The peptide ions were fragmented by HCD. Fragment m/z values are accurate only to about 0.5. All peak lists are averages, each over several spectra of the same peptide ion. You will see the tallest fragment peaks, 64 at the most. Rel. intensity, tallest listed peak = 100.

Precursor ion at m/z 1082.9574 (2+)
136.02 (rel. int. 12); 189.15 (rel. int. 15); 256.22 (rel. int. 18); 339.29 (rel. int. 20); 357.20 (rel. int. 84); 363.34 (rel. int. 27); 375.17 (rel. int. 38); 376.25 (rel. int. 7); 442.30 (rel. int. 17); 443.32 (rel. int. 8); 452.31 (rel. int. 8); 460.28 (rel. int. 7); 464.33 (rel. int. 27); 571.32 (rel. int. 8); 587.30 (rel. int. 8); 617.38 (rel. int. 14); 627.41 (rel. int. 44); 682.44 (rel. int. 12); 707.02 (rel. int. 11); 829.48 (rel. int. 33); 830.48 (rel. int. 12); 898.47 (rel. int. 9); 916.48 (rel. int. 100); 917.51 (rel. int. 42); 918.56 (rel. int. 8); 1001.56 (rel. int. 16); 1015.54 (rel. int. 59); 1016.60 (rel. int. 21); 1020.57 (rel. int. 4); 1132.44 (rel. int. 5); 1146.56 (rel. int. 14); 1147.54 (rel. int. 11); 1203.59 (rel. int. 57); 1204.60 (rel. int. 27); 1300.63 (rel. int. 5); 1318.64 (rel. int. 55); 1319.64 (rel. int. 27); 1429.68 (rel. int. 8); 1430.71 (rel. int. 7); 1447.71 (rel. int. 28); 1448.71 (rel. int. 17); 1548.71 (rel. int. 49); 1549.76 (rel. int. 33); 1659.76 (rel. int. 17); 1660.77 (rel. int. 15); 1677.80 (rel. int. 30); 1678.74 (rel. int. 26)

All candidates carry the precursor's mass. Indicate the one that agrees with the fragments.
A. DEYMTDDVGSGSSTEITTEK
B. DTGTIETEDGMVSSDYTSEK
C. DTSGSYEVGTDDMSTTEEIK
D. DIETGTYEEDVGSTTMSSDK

B, sequence DTGTIETEDGMVSSDYTSEK. Ion types: b and y; matched: 0 for A, 14 for B, 0 for C and 2 for D.

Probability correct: 99%
Identified fragments: y3 at 363.34, y4 at 464.33, y5 at 627.41, y7 at 829.48, y8 at 916.48, y9 at 1015.54, y10 at 1146.56, y11 at 1203.59, y12 at 1318.64, y13 at 1447.71, y14 at 1548.71, y15 at 1677.80, b4 at 375.17, b6 at 617.38, y8-H2O at 898.47, y12-H2O at 1300.63, y13-H2O at 1429.68, y15-H2O at 1659.76, b3-H2O at 256.22, b4-H2O at 357.20, b10-H2O at 1001.56, b11-H2O at 1132.44, a2 at 189.15, a5 at 460.28, immonium Y at 136.02, b4 13C at 376.25, y7 13C at 830.48, y8 13C at 917.51, y9 13C at 1016.60, y10 13C at 1147.54, y11 13C at 1204.60, y12 13C at 1319.64, y13 13C at 1448.71, y14 13C at 1549.76, y15 13C at 1678.74